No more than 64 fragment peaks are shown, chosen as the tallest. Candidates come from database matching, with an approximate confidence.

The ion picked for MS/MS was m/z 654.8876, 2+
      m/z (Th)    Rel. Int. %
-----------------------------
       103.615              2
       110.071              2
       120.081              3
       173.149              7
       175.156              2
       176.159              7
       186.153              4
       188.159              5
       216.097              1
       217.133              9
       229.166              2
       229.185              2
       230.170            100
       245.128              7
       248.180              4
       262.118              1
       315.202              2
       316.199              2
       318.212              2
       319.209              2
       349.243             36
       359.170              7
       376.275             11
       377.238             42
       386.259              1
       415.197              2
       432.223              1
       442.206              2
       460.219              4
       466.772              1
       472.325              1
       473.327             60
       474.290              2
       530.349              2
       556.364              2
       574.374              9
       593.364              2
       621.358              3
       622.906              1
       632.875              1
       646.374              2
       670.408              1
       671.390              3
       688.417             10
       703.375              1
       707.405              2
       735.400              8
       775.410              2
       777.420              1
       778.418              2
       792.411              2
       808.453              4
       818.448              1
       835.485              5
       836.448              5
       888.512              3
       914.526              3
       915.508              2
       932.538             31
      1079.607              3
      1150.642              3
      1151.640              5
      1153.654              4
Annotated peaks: 376.275 y1 +K(tmt), 473.327 y2 +P, 574.374 y3 +T, 688.417 y4 +N, 835.485 y5 +F, 932.538 y6 +P, 466.772 y6^2, 377.238 b1 +(tmt)-F, 474.290 b2 +P, 621.358 b3 +F, 735.400 b4 +N, 836.448 b5 +T, 556.364 y3-18, 670.408 y4-18, 671.390 y4-17, 914.526 y6-18, 349.243 a1, 593.364 a3, 707.405 a4, 808.453 a5, 646.374 parent-17^2, 216.097 internal NT, 217.133 internal PF-28, 245.128 internal PF, 262.118 internal FN, 359.170 internal PFN, 460.219 internal PFNT, 120.081 imm(F), 230.170 whole tag
Suggested sequence: (tmt)-FPFNTPK(tmt) [99%]
Modifications: a TMT 6/10/11-plex tag on the N-terminus and a TMT 6/10/11-plex tag on K7; Precursor error: -2.8 ppm; Explained intensity: 81%; Bond coverage: 6 of 6; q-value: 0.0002; Taxon: Mus musculus; Order not shown by the fragments: none

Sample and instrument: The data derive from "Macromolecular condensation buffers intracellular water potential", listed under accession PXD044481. Species of origin: Mus musculus. Lysis in urea, Lys-C/trypsin digestion, TMT10plex labelling, pooled, basic pH reverse-phase fractionation into 18 fractions, nanoLC-MS/MS on Q Exactive Plus, data-dependent acquisition. Recorded for this sample: material: primary lung fibroblasts; tmt channels: control, hypoosmotic, hyperosmotic, low temperature, high temperature (duplicates) mixed in one run. Digestion: trypsin. Acquired with HCD fragmentation.